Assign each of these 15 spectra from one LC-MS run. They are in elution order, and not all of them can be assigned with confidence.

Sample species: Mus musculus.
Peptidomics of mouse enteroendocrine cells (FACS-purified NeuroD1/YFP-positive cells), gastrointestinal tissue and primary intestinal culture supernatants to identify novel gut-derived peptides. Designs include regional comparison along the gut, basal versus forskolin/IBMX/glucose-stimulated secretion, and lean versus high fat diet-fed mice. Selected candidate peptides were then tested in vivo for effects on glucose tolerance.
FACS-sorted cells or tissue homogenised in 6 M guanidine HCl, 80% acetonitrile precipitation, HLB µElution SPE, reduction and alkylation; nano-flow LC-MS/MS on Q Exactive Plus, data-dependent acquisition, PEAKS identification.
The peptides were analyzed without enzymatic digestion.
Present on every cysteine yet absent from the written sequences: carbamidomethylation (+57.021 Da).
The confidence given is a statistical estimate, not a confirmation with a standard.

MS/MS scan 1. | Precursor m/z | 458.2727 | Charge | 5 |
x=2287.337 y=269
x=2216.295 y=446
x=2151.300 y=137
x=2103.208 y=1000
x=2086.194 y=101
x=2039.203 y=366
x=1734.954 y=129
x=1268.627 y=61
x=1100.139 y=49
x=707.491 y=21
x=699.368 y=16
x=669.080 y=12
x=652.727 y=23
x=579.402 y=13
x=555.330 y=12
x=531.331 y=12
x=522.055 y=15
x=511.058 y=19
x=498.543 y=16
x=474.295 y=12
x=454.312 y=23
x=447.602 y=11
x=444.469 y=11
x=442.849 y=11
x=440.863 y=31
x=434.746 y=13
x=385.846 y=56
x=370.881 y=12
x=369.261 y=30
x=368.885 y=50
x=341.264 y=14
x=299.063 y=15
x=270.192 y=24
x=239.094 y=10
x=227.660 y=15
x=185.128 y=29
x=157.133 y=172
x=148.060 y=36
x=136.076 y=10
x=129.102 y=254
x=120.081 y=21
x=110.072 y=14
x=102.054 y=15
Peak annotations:
2103.208 → y17
2216.295 → y18
2039.203 → y17-CH4SO
2287.337 → precursor
157.133 → a2
1734.954 → y14
2086.194 → y17-NH3
1268.627 → y10
1100.139 → y18-NH3(2+)
148.060 → y1
369.261 → IRV internal
185.128 → b2
270.192 → IR internal
454.312 → b4
102.054 → imm E
227.660 → b4(2+)
Leading candidate: ALIRVPLKKMKSIRETM(+15.99)KE (confidence 55%) or ALIRVPLKKM(+15.99)KSIRETMKE (confidence 30%)

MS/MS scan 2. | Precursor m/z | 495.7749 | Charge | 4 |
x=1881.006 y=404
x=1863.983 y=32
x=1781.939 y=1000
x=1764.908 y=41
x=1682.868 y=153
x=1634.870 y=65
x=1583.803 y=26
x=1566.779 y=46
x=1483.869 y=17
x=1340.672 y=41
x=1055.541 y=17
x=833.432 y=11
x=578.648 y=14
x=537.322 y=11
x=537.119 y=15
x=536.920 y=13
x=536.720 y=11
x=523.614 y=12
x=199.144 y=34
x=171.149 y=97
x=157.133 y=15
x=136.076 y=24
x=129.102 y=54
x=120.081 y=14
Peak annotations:
1781.939 → y15
1881.006 → y16
1682.868 → y14
171.149 → a2
1566.779 → y13-NH3
1764.908 → y15-NH3
1340.672 → y11
199.144 → b2
1863.983 → y16-NH3
1583.803 → y13
1055.541 → y9
120.081 → imm F
833.432 → y14-NH3(2+)
Leading candidate: VVVVKDRETQRSRGFGF (confidence 90%)
Chemical formula: C87H142N28O25

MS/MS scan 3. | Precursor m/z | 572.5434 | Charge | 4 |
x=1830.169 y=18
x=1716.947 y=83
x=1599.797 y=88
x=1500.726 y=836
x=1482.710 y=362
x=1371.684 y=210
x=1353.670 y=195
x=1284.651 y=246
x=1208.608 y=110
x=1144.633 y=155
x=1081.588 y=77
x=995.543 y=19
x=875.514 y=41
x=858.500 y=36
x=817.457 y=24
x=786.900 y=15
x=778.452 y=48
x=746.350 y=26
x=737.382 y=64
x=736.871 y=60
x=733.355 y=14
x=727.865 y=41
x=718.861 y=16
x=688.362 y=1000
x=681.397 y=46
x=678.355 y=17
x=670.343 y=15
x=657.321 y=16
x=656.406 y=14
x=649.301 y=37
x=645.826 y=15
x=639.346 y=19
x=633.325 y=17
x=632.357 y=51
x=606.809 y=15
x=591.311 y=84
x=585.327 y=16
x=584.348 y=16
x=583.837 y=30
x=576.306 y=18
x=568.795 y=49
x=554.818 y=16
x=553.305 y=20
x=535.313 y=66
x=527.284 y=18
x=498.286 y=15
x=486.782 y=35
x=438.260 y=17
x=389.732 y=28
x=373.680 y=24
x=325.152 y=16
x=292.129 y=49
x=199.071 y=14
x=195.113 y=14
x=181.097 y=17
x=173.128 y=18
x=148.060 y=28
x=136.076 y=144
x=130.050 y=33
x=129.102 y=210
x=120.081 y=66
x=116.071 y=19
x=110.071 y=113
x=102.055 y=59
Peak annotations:
688.362 → y6
1500.726 → b14
1482.710 → b14-H2O
1284.651 → b12
1371.684 → b13
1353.670 → b13-H2O
110.071 → imm H
1599.797 → b15
591.311 → y5
102.055 → imm E
858.500 → b8
130.050 → y1-H2O
148.060 → y1
576.306 → b11-H2O(2+)
498.286 → b9(2+)
656.406 → b6
Leading candidate: LRVSTVTTHSSDSEVPSRVTE (confidence 99%)
Chemical formula: C94H159N29O37

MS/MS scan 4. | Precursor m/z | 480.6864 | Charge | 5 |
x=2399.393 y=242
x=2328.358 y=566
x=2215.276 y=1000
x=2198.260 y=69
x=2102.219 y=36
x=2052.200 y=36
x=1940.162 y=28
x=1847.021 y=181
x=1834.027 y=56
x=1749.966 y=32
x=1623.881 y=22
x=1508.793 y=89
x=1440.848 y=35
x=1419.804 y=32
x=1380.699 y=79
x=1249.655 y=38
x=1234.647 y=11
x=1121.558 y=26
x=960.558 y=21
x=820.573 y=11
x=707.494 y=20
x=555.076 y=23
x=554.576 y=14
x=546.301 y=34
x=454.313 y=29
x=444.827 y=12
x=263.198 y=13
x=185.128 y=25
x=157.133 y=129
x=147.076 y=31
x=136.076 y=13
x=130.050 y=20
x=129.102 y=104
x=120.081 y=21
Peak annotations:
2215.276 → y18
2328.358 → y19
2399.393 → precursor
1847.021 → y15
157.133 → a2
1508.793 → y12
1380.699 → y11
2198.260 → y18-NH3
1249.655 → y10
546.301 → y13(3+)
1749.966 → y14
147.076 → y1
454.313 → b4
1121.558 → y9
185.128 → b2
130.050 → y1-NH3
Leading candidate: ALIRVPLKKMKSIRETMKEQ (confidence 99%)
Chemical formula: C105H191N31O28S2

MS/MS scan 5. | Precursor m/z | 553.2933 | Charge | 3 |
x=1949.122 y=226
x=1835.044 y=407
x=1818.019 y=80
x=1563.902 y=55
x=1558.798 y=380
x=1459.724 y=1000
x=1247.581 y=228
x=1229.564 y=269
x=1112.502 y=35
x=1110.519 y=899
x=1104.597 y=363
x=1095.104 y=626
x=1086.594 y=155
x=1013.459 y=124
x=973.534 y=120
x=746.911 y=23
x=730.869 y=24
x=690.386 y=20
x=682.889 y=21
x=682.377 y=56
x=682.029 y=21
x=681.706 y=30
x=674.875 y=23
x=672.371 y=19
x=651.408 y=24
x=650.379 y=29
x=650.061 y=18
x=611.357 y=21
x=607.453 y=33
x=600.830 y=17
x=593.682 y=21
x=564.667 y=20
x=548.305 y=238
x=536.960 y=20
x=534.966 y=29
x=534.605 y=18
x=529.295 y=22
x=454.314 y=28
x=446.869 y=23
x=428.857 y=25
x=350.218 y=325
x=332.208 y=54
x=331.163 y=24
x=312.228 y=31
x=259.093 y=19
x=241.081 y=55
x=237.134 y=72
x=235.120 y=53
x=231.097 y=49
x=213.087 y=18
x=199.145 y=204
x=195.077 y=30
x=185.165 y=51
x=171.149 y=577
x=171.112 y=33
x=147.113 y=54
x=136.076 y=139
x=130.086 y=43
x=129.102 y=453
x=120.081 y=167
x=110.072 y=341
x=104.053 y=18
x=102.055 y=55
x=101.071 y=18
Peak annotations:
1459.724 → y15
1110.519 → y12
171.149 → a2
1558.798 → y16
110.072 → imm H
350.218 → LVH internal
1229.564 → y13-H2O
1247.581 → y13
199.145 → b2
120.081 → imm F
1013.459 → y11
237.134 → VH internal
235.120 → HP internal
312.228 → b3
Leading candidate: VVLVHPGGGSTSRASSF (confidence 90%)
Chemical formula: C72H116N22O23

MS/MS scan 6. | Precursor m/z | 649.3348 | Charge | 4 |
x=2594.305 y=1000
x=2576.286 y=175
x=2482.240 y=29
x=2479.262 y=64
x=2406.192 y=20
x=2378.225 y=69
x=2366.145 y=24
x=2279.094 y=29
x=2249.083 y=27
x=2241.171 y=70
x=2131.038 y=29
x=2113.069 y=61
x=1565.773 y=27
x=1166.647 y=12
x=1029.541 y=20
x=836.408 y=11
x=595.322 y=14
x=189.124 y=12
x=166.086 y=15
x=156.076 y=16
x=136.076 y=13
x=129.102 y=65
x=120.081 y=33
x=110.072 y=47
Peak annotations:
2594.305 → precursor
2241.171 → y19
2378.225 → y20
2479.262 → y21
2113.069 → y18
110.072 → imm H
120.081 → imm F
2131.038 → b18
1565.773 → b13
2406.192 → b20
1029.541 → y9
595.322 → y15(3+)
189.124 → y2
Leading candidate: DTHKSEIAHRFKDLGEEHFKGL (confidence 90%)
Chemical formula: C115H176N34O35

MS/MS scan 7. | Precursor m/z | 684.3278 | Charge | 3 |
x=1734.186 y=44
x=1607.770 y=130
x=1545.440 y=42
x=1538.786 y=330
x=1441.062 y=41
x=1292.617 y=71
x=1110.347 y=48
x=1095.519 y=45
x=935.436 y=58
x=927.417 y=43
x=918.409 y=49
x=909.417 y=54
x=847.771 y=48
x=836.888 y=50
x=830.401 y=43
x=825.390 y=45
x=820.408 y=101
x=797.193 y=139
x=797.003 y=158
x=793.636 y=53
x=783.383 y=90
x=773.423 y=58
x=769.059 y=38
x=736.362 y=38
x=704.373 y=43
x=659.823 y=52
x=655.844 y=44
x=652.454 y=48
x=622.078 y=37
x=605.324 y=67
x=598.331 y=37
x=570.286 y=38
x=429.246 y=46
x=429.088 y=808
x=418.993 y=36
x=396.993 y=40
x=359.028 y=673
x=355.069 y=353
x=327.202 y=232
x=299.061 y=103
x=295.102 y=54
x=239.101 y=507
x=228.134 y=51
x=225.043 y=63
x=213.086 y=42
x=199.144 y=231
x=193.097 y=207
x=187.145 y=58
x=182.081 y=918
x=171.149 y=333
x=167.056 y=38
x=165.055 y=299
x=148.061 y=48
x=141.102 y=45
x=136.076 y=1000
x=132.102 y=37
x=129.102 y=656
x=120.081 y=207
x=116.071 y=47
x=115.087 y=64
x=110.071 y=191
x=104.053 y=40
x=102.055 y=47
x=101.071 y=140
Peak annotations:
136.076 → imm Y
182.081 → y1
239.101 → y2
171.149 → a2
1538.786 → b13
327.202 → b3
199.144 → b2
120.081 → imm F
110.071 → imm H
101.071 → imm Q
935.436 → b17(2+)
228.134 → VQ internal
918.409 → y16-NH3(2+)
102.055 → imm E
655.844 → b11(2+)
Leading candidate: VVQFTVKHEQNIDCGGGY (confidence 90%)
Chemical formula: C89H135N25O29S

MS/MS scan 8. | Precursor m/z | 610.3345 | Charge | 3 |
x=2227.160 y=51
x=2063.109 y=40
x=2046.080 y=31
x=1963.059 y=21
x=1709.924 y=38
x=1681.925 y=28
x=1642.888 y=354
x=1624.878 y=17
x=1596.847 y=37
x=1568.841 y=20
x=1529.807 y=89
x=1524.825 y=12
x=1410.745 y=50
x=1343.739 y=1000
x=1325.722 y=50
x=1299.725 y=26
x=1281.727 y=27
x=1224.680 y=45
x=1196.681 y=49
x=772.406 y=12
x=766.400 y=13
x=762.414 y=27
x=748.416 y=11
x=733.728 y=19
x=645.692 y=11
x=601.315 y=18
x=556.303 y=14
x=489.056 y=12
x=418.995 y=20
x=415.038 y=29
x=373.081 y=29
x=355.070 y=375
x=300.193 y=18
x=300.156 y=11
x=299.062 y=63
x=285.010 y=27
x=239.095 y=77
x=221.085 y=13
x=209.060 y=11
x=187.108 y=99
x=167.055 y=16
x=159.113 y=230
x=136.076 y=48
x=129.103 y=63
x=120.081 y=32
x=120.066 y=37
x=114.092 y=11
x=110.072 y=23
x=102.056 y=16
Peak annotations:
1343.739 → y13
1642.888 → y16
159.113 → a2
187.108 → b2
1529.807 → y15
1325.722 → y13-H2O
1709.924 → b17
120.066 → y1
1596.847 → b16
300.193 → b3
1624.878 → y16-H2O
102.056 → y1-H2O
300.156 → IAD internal
Leading candidate: SVIADPRGNTLGRGTTIT (confidence 90%)
Chemical formula: C76H133N25O27

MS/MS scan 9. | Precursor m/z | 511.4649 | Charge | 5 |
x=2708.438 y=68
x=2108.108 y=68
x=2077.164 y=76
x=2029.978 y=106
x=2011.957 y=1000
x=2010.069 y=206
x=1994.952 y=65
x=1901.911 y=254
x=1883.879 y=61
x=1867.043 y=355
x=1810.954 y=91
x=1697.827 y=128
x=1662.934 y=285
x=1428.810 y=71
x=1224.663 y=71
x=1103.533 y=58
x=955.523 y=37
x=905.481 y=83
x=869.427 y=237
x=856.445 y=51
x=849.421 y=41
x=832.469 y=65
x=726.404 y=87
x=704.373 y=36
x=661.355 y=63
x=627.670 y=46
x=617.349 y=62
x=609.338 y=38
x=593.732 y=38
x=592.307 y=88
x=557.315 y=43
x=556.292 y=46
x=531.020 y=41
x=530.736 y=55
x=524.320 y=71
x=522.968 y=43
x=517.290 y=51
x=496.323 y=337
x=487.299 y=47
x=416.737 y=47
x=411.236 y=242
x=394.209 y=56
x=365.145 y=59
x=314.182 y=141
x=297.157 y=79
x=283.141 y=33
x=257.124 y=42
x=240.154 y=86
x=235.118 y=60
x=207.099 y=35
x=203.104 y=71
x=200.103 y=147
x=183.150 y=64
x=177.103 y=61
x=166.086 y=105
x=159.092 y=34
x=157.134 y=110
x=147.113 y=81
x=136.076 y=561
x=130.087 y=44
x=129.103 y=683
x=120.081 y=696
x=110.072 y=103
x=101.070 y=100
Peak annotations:
2011.957 → y16-H2O
120.081 → imm F
129.103 → y1-H2O
136.076 → imm Y
496.323 → a5
1901.911 → y15
411.236 → b4
314.182 → b3
1697.827 → y13
2029.978 → y16
101.070 → imm Q
147.113 → y1
297.157 → b3-NH3
524.320 → b5
832.469 → y6
394.209 → b4-NH3
416.737 → y6(2+)
130.087 → y1-NH3
849.421 → y13(2+)
704.373 → y5
159.092 → imm W
283.141 → ANP internal
Leading candidate: KANPIQGFSAKWDYDKNEWKK (confidence 90%)
Chemical formula: C118H173N31O33

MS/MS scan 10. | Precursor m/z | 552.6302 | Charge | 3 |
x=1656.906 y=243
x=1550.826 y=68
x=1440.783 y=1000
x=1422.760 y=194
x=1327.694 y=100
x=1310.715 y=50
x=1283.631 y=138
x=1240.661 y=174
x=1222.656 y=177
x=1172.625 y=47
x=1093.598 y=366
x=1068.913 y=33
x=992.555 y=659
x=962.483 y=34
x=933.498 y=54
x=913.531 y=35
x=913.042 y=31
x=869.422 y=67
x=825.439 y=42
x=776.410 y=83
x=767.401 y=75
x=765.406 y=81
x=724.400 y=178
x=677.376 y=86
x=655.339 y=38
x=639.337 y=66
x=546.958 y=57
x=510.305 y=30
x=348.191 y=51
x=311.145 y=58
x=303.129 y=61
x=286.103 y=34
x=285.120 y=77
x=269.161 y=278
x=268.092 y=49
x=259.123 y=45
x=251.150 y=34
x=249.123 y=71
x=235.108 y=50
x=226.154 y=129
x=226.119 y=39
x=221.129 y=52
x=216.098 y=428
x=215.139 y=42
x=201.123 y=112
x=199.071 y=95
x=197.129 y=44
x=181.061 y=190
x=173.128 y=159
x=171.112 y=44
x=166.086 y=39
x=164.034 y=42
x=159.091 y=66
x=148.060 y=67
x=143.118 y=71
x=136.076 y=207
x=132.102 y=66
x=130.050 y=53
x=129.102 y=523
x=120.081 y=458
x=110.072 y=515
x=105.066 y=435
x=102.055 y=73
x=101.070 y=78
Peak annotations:
1440.783 → y12
992.555 → y8
110.072 → imm H
120.081 → imm F
216.098 → b2
1093.598 → y9
269.161 → y2
1422.760 → y12-H2O
724.400 → PKQEIQ internal
1222.656 → y10-H2O
1240.661 → y10
173.128 → SL-CO internal
226.154 → PK internal
201.123 → SL internal
199.071 → b2-NH3
677.376 → y11(2+)
776.410 → y13-NH3(2+)
101.070 → imm Q
285.120 → b3-H2O
767.401 → y6
102.055 → imm E
249.123 → FT internal
1550.826 → y13-H2O
639.337 → y5
132.102 → y1
303.129 → b3
546.958 → precursor-NH3(3+)
221.129 → FT-CO internal
348.191 → SLF internal
286.103 → b3-NH3
251.150 → y2-H2O
510.305 → y4
Leading candidate: SQSLFTPKQEIQHL (confidence 99%)
Chemical formula: C74H118N20O23

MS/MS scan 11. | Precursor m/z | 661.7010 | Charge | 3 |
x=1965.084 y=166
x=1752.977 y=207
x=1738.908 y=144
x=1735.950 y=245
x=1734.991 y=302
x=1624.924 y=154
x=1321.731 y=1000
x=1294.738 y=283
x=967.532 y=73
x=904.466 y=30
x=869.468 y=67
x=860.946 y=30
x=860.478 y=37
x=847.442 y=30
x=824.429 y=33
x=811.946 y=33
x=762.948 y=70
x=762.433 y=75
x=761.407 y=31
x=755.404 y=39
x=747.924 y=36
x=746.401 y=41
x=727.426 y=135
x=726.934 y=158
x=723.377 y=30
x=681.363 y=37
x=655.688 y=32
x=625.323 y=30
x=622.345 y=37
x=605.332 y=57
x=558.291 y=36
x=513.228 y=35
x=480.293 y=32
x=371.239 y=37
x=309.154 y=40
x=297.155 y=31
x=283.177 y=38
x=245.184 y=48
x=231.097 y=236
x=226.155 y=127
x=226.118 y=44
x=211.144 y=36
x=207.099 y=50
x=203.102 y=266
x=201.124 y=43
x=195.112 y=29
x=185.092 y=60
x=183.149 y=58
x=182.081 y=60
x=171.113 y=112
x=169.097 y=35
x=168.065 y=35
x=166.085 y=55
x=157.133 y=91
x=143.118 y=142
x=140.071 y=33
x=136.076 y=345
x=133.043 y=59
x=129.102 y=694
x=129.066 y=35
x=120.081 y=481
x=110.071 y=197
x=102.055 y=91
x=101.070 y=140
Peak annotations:
120.081 → imm F
1734.991 → y16-H2O
203.102 → a2
1735.950 → y16-NH3
231.097 → b2
1752.977 → y16
110.071 → imm H
726.934 → y13(2+)
1624.924 → y15
1738.908 → b16
101.070 → imm Q
102.055 → imm E
762.433 → y14(2+)
869.468 → b8
245.184 → y2
513.228 → b5-H2O
655.688 → precursor-H2O(3+)
480.293 → IKTH internal
860.946 → b16-H2O(2+)
Leading candidate: TEQTAPKIFGGEIKTHIL (confidence 90%)
Chemical formula: C90H147N23O27

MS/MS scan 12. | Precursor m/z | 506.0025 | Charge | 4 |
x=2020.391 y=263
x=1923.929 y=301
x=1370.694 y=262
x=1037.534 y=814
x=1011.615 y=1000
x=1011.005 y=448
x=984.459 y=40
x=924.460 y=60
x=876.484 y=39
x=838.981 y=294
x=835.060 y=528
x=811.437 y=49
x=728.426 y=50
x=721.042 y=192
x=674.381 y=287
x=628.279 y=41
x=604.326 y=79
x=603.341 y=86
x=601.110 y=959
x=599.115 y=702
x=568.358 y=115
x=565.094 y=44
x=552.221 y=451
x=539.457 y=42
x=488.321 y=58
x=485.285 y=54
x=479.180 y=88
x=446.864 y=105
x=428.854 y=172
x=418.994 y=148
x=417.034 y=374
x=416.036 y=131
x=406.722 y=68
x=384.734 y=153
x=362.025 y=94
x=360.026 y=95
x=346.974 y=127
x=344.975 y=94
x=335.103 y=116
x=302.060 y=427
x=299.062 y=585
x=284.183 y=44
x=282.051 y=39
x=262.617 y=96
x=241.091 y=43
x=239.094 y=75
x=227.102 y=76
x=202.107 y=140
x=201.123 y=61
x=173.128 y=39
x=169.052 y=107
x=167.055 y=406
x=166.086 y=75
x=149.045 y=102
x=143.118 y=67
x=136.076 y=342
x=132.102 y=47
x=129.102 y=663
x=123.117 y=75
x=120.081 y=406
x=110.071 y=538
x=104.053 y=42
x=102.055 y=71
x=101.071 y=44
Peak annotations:
1037.534 → y9
110.071 → imm H
552.221 → b5
136.076 → imm Y
1923.929 → y17
674.381 → y6
1370.694 → y12
603.341 → y5
604.326 → y11(2+)
102.055 → imm E
488.321 → y4
811.437 → y7
132.102 → y1
104.053 → imm M
984.459 → b9
Leading candidate: PGMEHVYGIPEHADSLRL (confidence 99%)
Chemical formula: C89H137N25O27S

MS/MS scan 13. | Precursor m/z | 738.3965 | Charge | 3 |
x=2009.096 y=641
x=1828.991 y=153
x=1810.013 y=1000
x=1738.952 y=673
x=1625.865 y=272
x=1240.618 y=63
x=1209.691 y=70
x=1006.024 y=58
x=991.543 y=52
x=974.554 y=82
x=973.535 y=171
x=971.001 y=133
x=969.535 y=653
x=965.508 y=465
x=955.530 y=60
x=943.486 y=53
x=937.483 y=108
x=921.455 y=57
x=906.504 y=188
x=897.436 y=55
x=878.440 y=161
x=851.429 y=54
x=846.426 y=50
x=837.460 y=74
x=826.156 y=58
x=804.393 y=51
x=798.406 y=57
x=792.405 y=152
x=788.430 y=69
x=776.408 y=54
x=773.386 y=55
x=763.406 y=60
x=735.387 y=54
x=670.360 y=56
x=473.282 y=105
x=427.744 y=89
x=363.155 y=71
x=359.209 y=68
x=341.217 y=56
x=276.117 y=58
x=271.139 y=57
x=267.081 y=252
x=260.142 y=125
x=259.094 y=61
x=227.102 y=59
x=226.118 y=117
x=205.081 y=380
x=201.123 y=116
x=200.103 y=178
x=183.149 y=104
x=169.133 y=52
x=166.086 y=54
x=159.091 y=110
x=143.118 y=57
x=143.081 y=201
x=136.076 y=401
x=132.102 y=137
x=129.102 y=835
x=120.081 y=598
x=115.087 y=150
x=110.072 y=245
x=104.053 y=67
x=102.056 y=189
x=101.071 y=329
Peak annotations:
1810.013 → b18
1738.952 → b17
969.535 → b19(2+)
2009.096 → b20
120.081 → imm F
205.081 → y2
101.071 → imm Q
1625.865 → b16
143.081 → AA internal
102.056 → imm E
200.103 → AQ internal
973.535 → b9
115.087 → AA-CO internal
260.142 → b2
201.123 → VT internal
359.209 → b3
104.053 → imm M
1240.618 → y13
955.530 → b9-H2O
763.406 → b7
276.117 → y3
271.139 → AQA internal
943.486 → y10
Leading candidate: MKVFVTGPLPAEGRAALAQAAD (confidence 90%)
Chemical formula: C98H161N27O29S

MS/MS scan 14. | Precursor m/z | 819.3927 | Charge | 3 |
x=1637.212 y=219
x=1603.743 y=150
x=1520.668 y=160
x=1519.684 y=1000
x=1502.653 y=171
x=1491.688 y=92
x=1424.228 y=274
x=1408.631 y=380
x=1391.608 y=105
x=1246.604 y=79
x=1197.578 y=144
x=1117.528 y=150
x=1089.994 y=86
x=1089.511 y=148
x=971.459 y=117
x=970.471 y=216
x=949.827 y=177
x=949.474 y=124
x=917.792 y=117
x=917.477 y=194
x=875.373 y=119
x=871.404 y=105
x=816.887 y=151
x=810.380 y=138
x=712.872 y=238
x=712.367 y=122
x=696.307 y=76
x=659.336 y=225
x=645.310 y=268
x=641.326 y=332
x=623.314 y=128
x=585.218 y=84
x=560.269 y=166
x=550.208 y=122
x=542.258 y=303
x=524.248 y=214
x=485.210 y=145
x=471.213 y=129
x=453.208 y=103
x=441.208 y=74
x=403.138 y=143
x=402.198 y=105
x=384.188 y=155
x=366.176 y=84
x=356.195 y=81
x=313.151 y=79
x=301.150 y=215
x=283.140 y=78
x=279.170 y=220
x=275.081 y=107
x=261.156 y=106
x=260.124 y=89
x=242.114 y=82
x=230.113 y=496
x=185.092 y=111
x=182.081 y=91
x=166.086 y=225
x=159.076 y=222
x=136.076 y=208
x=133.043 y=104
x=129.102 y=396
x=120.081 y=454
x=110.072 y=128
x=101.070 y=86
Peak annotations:
230.113 → b3
120.081 → imm F
641.326 → b8-H2O
542.258 → b7-H2O
645.310 → PAPNHQ internal
659.336 → b8
166.086 → y1
159.076 → b2
279.170 → y2
301.150 → b4
560.269 → b7
384.188 → b5-H2O
1089.511 → b21(2+)
403.138 → CNQ internal
110.072 → imm H
550.208 → FCNQ internal
402.198 → b5
133.043 → imm C(cam)
260.124 → ATS internal
101.070 → imm Q
242.114 → ATS-H2O internal
356.195 → NQI internal
283.140 → b4-H2O
Leading candidate: SAAATSAVPAPNHQPEVFCNQIF (confidence 90%)
Chemical formula: C108H162N30O34S

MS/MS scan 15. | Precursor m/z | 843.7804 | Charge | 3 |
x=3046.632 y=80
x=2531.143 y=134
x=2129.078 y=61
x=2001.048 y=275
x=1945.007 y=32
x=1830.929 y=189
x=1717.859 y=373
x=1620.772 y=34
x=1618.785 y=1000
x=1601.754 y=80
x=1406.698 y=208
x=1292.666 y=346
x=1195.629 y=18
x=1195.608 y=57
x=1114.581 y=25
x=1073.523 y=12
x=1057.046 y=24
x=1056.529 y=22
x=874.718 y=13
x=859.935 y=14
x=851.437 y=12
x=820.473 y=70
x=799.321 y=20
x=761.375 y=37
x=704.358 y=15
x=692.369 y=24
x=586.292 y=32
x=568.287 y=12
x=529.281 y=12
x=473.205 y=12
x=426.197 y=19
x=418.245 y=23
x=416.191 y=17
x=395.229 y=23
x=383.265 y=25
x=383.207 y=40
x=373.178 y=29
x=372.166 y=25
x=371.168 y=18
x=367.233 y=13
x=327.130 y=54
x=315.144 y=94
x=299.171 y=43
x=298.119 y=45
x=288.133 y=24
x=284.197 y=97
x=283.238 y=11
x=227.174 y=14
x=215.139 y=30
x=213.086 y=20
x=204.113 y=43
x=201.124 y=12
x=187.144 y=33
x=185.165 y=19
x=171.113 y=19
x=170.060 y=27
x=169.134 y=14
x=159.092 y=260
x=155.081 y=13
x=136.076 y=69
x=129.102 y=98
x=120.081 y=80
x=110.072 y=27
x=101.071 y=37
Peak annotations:
1618.785 → y14
1717.859 → y15
1292.666 → y11
2001.048 → y18
159.092 → imm W
1406.698 → y12
1830.929 → y16
284.197 → GLI internal
315.144 → WQ internal
120.081 → imm F
1601.754 → y14-NH3
820.473 → y7
136.076 → imm Y
2129.078 → y19
1195.608 → y10
327.130 → PDN internal
299.171 → QGL internal
383.207 → b3-H2O
761.375 → y13(2+)
101.071 → imm Q
187.144 → a2
586.292 → b5
215.139 → b2
383.265 → GLIV internal
372.166 → WQG internal
288.133 → TW internal
692.369 → y6
1057.046 → b19(2+)
1056.529 → y19-NH3(2+)
213.086 → PD internal
426.197 → VPDN internal
171.113 → GL internal
416.191 → TWQ internal
227.174 → LI internal
473.205 → PPYD internal
568.287 → b5-H2O
529.281 → b4
Leading candidate: LTWQGLIVPDNPPYDKGAFRIE (confidence 99%)
Chemical formula: C118H177N29O33